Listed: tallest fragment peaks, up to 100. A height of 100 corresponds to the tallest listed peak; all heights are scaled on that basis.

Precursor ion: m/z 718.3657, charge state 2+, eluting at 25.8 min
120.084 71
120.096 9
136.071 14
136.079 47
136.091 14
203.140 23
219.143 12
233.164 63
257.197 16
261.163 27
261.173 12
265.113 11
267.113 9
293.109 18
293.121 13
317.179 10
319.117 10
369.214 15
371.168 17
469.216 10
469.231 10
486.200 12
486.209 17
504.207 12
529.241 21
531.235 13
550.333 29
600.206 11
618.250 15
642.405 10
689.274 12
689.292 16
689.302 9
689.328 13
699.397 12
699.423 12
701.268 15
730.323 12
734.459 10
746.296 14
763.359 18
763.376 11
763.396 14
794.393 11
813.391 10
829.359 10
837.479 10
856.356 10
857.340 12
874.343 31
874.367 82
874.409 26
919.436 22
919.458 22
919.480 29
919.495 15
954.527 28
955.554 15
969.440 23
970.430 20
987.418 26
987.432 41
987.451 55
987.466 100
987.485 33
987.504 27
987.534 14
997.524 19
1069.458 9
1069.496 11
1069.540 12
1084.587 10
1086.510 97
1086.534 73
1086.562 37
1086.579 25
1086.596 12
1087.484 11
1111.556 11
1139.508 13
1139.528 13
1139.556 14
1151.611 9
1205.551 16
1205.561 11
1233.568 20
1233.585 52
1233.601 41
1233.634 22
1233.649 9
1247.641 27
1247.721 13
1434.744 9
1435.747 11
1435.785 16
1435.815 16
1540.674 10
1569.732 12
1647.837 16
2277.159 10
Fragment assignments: 203.140 = y2; 371.168 = b3-H2O; 486.200 = b4-H2O; 504.207 = b4; 618.250 = b5; 689.292 = b6; 856.356 = b8-H2O; 857.340 = b8-NH3; 874.367 = b8; 969.440 = b9-H2O; 970.430 = b9-NH3; 987.451 = b9; 1069.496 = b10-NH3; 1086.534 = b10; 1233.601 = b11
Matches: {"KEMDNAGQLVFLA": 0.99}
PTMs: none | Precursor mass error: -0.6 ppm | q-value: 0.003 | From protein: Palmitoyl-protein thioesterase 1 (PPT1, P50897) | Species: Homo sapiens | Residues whose order the peaks leave open: K1-D4, G7-Q8, L12-A13

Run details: Organism(s): Homo sapiens. Sample details: run type: fraction series; strain: IHW09090; material: HLA-homozygous B lymphoblastoid cells; medium: RPMI with 15% fetal bovine serum and sodium pyruvate; extract: HLA-DQ-bound peptides (SPVL3 antibody affinity eluate); fraction: RP-HPLC fraction 23. Protease digestion: not performed. MS instrument: TripleTOF 5600.